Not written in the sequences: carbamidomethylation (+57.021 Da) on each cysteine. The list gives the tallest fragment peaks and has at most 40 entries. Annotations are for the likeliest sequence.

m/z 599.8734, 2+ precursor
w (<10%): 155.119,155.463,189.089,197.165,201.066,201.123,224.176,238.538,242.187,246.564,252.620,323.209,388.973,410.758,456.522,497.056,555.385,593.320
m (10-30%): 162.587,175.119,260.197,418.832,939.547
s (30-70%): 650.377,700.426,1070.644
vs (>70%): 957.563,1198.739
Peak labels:
m/z 201.123: internal LS
m/z 224.176: b2-18
m/z 242.187: b2
m/z 260.197: y2
m/z 700.426: y6
m/z 939.547: b9
m/z 957.563: y9
m/z 1070.644: y10
m/z 1198.739: precursor
Top candidate: KLGLSPLTELK (prob. 90%)
Elemental formula: C55H99N13O16; Calculated mass: 1197.7333 Da; Error: -0.9 ppm; Bonds covered: 4 of 10; From protein: Tumor protein D54-like isoform X1 (LOC113094683, A0A6P6P616); Residues whose order the peaks leave open: G3-S5, P6-E9, L10-K11

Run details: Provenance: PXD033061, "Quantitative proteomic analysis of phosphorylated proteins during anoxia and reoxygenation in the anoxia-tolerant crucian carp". The sample is from Carassius carassius. Conditions of this sample: material: brain; extract: phosphopeptides (TiO2 enrichment). Digestion enzyme: trypsin. MS instrument: Q Exactive.